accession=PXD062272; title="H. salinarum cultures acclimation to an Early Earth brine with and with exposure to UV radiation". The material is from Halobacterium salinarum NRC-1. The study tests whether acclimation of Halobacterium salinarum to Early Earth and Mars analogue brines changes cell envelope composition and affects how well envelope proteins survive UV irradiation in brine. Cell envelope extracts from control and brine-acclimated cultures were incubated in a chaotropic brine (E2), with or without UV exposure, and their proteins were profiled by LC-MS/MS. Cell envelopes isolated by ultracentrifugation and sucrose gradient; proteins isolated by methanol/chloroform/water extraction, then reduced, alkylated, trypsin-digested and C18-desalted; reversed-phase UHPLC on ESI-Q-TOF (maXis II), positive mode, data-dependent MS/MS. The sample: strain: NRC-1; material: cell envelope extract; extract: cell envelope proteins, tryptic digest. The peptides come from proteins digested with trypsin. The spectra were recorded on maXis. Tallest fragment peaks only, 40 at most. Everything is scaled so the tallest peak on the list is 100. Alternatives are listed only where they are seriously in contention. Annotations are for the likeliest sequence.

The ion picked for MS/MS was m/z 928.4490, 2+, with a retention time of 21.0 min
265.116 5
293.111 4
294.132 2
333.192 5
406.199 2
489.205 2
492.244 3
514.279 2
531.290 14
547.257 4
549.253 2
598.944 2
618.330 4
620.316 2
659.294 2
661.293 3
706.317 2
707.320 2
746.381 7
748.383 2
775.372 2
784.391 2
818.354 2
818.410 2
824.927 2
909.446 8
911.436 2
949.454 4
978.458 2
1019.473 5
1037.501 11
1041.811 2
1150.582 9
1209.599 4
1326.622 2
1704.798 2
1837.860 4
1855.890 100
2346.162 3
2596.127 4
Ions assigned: 333.192 y2 +WK | 531.290 y4 +PT | 618.330 y5 +S | 746.381 y6 +Q | 909.446 y7 +Y | 1037.501 y8 +Q | 1150.582 y9 +L | 293.111 b2 +YE | 406.199 b3 +L | 706.317 b5 +NW | 265.116 a2 | 1855.890 p
Interpretation: YELNWLQYQSPTWK (almost certain, 99%)
Chemical formula: C89H122N20O24
Precursor error: -5.7 ppm
Backbone bonds with an ion: 9 of 13
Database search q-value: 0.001